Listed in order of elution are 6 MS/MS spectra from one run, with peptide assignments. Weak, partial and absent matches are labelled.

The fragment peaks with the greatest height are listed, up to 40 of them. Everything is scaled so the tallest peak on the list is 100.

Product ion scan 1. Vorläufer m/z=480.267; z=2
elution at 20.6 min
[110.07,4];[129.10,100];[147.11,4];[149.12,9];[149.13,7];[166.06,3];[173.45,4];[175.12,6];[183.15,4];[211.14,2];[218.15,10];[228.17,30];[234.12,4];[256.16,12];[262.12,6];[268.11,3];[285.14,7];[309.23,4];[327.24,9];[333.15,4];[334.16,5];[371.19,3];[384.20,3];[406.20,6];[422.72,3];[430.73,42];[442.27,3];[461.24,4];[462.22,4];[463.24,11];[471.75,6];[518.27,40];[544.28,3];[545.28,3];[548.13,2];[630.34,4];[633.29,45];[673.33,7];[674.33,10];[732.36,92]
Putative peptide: no reliable match
Precursor neutral mass: 958.519 Da

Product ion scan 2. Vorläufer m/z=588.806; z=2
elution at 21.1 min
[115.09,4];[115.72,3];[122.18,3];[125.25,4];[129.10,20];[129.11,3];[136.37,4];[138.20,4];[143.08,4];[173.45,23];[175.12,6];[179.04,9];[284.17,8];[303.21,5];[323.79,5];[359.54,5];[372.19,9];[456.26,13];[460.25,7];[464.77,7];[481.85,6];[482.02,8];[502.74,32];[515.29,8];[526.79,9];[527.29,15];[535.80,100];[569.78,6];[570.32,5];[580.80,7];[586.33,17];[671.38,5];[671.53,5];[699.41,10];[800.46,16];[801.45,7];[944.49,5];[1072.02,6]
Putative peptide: no peptide assigned
Precursor neutral mass: 1175.597 Da

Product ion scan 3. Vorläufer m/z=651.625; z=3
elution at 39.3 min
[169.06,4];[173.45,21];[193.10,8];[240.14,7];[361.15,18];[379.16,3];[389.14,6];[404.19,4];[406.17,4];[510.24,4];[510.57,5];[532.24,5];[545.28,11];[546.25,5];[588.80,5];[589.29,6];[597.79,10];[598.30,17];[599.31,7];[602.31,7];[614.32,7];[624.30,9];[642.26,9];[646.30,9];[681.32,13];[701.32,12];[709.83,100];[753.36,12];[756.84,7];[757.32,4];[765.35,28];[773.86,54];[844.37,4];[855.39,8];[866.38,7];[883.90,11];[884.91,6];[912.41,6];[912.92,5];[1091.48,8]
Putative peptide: none found
Precursor neutral mass: 1951.853 Da

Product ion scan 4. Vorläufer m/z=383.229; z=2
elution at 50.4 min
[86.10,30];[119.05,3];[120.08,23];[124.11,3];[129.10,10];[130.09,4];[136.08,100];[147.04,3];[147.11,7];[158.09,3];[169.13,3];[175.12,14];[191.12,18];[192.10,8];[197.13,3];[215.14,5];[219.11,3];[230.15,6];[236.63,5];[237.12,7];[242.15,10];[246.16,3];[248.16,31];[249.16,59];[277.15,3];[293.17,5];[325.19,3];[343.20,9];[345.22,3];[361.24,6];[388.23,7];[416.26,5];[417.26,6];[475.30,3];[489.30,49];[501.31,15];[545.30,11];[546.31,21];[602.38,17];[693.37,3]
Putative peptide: YIGAITK
ID confidence: probable
Matched intensity: 64%
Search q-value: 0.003
Precursor neutral mass: 764.443 Da
Peak annotations: imm. Y at 136.08, a2 at 249.16, y5 at 489.30, y2 at 248.16, imm. L/I at 86.10, int IGA at 242.15, y1-H2O at 129.10, int GAIT at 343.20, y1 at 147.11, y2-H2O at 230.15, y3 at 361.24, int IT at 215.14, y1-NH3 at 130.09, b2 at 277.15, int IT-H2O at 197.13

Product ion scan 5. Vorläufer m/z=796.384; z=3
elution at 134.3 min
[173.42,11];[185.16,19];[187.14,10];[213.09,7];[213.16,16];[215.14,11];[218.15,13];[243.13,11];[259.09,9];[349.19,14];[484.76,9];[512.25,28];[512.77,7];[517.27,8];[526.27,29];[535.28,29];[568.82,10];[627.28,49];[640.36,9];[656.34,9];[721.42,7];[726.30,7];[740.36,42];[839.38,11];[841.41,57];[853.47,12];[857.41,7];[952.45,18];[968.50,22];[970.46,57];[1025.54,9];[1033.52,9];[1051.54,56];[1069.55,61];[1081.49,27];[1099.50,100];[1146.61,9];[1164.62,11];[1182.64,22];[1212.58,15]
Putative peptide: no reliable match
Precursor neutral mass: 2386.130 Da

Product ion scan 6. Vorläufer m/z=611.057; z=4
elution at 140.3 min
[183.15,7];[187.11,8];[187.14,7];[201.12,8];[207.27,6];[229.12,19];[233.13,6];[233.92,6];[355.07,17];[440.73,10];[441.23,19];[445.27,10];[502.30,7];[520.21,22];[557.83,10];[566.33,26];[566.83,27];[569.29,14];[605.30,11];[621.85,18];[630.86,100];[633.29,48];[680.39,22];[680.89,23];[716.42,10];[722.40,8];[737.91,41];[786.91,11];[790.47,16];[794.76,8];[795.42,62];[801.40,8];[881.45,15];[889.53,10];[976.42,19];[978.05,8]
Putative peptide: no confident match
Precursor neutral mass: 2440.199 Da

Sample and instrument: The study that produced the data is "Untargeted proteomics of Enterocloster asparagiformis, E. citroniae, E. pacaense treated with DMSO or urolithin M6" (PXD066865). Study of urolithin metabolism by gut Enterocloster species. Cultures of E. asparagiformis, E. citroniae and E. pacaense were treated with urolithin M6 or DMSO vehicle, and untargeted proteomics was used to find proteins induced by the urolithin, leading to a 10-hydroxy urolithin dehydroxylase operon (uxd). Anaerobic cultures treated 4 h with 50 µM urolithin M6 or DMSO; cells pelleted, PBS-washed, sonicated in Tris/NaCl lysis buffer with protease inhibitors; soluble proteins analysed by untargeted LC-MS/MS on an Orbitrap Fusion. Digest: trypsin. Spectra were acquired on Orbitrap Fusion.